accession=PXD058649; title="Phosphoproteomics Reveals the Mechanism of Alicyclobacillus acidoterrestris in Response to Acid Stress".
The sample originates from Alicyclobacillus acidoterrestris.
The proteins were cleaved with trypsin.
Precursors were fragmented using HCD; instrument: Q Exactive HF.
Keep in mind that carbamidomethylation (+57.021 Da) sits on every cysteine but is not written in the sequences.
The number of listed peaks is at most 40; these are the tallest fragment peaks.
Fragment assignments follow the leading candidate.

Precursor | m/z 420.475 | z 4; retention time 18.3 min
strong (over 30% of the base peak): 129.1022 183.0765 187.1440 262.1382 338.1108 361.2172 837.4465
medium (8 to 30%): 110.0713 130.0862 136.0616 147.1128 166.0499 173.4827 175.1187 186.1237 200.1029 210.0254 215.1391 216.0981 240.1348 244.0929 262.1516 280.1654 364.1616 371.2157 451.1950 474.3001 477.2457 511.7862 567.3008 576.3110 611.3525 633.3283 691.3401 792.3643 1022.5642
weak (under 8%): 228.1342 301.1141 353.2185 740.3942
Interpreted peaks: 147.1128: y1 +K; 262.1382: y2 +D; 611.3525: y5 +HIV; 740.3942: y6 +E; 837.4465: y7 +P; 1022.5642: y9 +GK; 511.7862: y9++; 576.3110: y10++ +E; 633.3283: y11++ +N; 200.1029: b2 +AQ; 129.1022: y1-H2O; 130.0862: y1-NH3; 567.3008: y10-H2O++; 183.0765: b2-NH3; 186.1237: internal GK; 187.1440: internal TL-CO; 215.1391: internal TL; 216.0981: internal NE-CO; 228.1342: internal LN; 244.0929: internal NE; 301.1141: internal NEG; 364.1616: internal PEH; 477.2457: internal PEHI; 691.3401: internal PEHIVD; 110.0713: H immonium
ID: AQTLNEGKPEHIVDK
ID confidence: very high
Calculated monoisotopic mass: 1677.8686 Da | Intensity explained: 73% | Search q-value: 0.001 | Source protein: Elongation factor Ts (tsf, T0D959) | Neutral mass: 1677.871 Da | Order not fixed by the main ion series: A1-Q2, T3-L4, G7-K8, H11-V13